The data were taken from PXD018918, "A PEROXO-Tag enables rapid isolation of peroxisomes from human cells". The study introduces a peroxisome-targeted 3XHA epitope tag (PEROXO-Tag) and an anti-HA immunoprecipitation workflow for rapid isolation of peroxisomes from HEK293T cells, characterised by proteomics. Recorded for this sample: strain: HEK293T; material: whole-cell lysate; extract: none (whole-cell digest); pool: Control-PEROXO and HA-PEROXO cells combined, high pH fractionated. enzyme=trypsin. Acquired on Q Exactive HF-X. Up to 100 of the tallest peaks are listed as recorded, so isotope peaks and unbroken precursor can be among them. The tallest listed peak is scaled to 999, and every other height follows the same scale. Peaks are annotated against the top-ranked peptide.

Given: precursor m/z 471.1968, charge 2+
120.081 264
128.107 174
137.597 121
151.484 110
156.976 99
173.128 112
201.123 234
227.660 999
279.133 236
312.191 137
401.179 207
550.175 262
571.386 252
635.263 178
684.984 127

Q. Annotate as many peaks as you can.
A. 279.133 y2, 401.179 b3, 550.175 b4

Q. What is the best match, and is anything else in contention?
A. REDC(+45.99)LPY (probable)

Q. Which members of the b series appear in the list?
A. b3 and b4.